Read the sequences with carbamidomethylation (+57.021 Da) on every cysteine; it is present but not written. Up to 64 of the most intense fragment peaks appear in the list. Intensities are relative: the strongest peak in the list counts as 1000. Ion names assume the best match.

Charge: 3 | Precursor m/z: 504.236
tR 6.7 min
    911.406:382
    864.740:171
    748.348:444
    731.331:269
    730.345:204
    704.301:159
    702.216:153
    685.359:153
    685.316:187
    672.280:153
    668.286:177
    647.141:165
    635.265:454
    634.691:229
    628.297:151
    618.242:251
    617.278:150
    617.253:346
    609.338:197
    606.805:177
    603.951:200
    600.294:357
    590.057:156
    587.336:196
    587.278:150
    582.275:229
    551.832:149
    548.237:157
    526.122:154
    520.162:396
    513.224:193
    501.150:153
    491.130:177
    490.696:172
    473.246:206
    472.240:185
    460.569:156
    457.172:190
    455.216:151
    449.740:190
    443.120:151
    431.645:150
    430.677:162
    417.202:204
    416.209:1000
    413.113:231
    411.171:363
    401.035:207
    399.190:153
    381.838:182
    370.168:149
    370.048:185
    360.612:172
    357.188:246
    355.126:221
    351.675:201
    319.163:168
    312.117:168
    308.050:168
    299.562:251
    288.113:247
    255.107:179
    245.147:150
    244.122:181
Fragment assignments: 319.16: y3 +GN(+0.98)K | 416.21: y4 +P | 600.29: y6 +PS | 411.17: b3 +CLH | 548.24: b4 +H | 635.27: b5 +S | 748.35: b6 +I | 911.41: b7 +Y | 399.19: y4-17 | 582.28: y6-18 | 617.25: b5-18 | 730.35: b6-18
Candidate: CLHHSIYPSPGN(+0.98)K
Confidence: 75%
Precursor neutral mass: 1509.686 Da

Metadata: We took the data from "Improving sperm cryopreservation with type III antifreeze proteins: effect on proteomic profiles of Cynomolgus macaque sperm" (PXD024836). The sample: organism: Macaca fascicularis; material: sperm. Protein cleavage by trypsin. Data were collected on timsTOF Pro.